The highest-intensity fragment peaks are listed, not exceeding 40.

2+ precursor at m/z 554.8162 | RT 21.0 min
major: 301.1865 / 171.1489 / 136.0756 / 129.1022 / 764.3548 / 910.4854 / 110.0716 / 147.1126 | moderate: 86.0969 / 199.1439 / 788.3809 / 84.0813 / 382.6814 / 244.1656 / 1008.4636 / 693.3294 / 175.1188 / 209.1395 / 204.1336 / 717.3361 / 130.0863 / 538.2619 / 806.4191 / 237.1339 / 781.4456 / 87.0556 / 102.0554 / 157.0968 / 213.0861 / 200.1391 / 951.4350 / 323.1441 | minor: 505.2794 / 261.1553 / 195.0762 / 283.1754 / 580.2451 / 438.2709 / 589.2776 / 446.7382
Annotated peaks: 147.1126 (y1 +K), 438.2709 (y3 +YK), 781.4456 (y6 +ETI), 910.4854 (y7 +E), 505.2794 (y8^2+ +V), 199.1439 (b2 +VV), 129.1022 (y1-H2O), 130.0863 (y1-NH3), 446.7382 (y7-H2O^2+), 171.1489 (a2), 84.0813 (imm K-NH3), 86.0969 (imm L/I), 102.0554 (imm E), 136.0756 (imm Y)
Candidate: VVEETIYKK, probability 99%
PTMs: none; Chemical formula: C51H85N11O16; Monoisotopic mass: 1107.6176 Da; Mass error: +0.2 ppm; Cleavages seen: 5 of 8; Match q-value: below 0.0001; Protein's organism: Nasonia vitripennis; Precursor neutral mass: 1107.618 Da
Probably mixed in: ANHEGALIPGK, 2+, precursor 553.80. Ions: 204.1336 (y2), 301.1865 (y3), 323.1441 (b3), 580.2451 (b6), 693.3294 (b7), 806.4191 (b8)

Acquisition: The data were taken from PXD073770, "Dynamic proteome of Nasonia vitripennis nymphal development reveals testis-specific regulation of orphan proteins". Source species: Nasonia vitripennis. The peptides come from proteins digested with trypsin. Instrument: Q Exactive HF.